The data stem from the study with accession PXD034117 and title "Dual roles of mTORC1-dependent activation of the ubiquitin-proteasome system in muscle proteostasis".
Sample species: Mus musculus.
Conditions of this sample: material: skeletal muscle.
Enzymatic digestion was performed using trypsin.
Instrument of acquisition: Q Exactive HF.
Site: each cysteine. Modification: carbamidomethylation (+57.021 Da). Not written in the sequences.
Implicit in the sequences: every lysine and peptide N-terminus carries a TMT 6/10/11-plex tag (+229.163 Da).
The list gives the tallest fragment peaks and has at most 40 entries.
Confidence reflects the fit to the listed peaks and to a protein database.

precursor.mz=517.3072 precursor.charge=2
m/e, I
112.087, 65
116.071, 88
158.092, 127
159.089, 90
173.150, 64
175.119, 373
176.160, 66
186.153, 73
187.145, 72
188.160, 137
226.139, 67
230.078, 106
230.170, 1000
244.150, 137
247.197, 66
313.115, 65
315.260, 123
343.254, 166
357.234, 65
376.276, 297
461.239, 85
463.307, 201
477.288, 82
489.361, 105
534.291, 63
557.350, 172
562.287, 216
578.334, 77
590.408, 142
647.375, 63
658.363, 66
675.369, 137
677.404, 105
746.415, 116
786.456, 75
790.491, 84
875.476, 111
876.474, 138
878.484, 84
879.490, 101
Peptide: ACTIAIR
Confidence: 0.98
Could also be: nothing close
Calculated monoisotopic mass: 1032.5953 Da | Precursor error: +4.4 ppm | Matched intensity: 41% | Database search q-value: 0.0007
Ions assigned:
- 175.119: y1
- 461.239: b2
- 562.287: b3
- 675.369: b4
- 746.415: b5
- 158.092: y1-NH3
- 534.291: a3
- 647.375: a4
- 112.087: R-NH3 immonium
- 230.170: intact tag